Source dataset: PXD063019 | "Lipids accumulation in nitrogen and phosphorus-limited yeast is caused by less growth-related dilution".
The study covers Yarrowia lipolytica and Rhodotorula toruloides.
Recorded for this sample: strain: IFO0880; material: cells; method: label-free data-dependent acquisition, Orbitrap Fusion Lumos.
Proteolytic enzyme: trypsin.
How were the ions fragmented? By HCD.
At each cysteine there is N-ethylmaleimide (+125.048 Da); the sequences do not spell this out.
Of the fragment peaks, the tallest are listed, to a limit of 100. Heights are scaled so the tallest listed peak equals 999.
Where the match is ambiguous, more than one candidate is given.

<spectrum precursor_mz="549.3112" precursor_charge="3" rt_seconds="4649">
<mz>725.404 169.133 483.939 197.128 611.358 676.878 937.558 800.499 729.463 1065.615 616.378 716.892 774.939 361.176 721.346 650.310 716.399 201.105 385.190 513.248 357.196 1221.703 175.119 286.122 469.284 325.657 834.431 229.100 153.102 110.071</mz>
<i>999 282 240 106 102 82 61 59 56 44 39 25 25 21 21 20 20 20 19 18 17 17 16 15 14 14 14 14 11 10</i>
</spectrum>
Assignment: PVPMGVQHALSQLLR
P(correct): 0.99
PTMs: none; Chemical formula: C73H124N22O19S; Monoisotopic mass: 1644.9134 Da; Precursor mass error: -1.0 ppm; Backbone bonds with an ion: 10 of 14; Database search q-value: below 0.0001; Order taken from the database: G5-V6, S11-L14
Fragment assignments: [(175.119, "y1 +R"), (616.378, "y5"), (729.463, "y6 +L"), (800.499, "y7 +A"), (937.558, "y8 +H"), (469.284, "y8^2+"), (1065.615, "y9 +Q"), (1221.703, "y11 +GV"), (611.358, "y11^2+"), (676.878, "y12^2+ +M"), (725.404, "y13^2+ +P"), (483.939, "y13^3+"), (774.939, "y14^2+ +V"), (197.128, "b2 +PV"), (716.399, "y13-H2O^2+"), (716.892, "y13-NH3^2+"), (169.133, "a2"), (201.105, "PM-CO internal"), (229.100, "PM internal"), (286.122, "PMG internal"), (385.190, "VPMG internal"), (513.248, "PMGVQ internal"), (650.310, "PMGVQH internal"), (110.071, "imm. H")]